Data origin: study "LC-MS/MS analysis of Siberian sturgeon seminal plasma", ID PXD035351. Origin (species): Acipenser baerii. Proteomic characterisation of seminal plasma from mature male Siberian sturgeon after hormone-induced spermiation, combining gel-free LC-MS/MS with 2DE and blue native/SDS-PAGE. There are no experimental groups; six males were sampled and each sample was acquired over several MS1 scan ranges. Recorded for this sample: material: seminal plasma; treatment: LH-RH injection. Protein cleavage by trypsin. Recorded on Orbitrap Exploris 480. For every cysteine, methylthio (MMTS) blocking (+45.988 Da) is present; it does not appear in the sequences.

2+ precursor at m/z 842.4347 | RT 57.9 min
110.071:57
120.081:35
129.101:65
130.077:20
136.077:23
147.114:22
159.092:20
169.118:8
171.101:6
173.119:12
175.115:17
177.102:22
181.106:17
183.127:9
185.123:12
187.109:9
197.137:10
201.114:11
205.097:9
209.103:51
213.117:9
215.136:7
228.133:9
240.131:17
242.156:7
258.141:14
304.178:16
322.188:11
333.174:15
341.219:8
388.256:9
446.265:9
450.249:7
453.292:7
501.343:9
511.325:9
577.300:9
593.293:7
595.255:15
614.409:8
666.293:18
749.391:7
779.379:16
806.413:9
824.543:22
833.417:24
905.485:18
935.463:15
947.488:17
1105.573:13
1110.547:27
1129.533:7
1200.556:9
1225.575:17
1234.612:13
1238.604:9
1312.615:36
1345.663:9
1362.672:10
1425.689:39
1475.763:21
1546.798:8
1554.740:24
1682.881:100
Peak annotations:
147.114	y1 +K
333.174	y3 +GE
446.265	y4 +I
595.255	y5 +C
666.293	y6 +A
779.379	y7 +I
935.463	y9 +GV
1105.573	y11 +GL
1234.612	y12 +E
1362.672	y13 +Q
1475.763	y14 +L
1546.798	y15 +A
209.103	b2 +HA
322.188	b3 +L
450.249	b4 +Q
749.391	b7 +EGL
806.413	b8 +G
905.485	b9 +V
1238.604	b12 +IAC
129.101	y1-H2O
258.141	y2-H2O
1345.663	y13-NH3
304.178	b3-H2O
181.106	a2
833.417	precursor-H2O++
228.133	int. GLG
341.219	int. GVIA
110.071	imm H
Peptide candidates: {"HALQEGLGVIACIGEK": "99%"}
Formula: C72H122N20O22S2
Precursor mass error: +3.8 ppm
Termini: one end was not made by the enzyme
Order not shown by the fragments: G6-L7, G14-E15